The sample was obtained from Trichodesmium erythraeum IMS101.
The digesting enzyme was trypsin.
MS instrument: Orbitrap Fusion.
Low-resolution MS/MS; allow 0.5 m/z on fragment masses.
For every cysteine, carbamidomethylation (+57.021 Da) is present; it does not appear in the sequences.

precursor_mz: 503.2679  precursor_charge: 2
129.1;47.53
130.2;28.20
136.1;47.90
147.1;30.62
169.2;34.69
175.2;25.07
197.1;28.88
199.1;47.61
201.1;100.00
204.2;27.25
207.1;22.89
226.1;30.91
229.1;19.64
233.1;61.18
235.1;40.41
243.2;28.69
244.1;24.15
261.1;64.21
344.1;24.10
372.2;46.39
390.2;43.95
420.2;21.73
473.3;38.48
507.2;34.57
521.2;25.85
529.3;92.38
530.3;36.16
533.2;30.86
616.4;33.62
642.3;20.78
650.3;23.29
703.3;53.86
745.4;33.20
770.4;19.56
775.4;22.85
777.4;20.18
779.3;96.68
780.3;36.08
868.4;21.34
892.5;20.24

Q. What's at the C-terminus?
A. Lysine (K)

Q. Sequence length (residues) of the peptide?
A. Length: 8 residues.

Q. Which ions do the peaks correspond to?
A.
mz,ion
147.1,y1
616.4,y5
745.4,y6
129.1,y1-H2O
233.1,a2
243.2,y2-H2O or b2-H2O
261.1,y2 or b2
372.2,b3-H2O or y3-H2O
390.2,y3 or b3

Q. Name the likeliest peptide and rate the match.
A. M[+15.9949]LELIENK
Match probability: 0.99

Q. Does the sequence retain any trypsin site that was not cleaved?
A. Missed cleavages: none.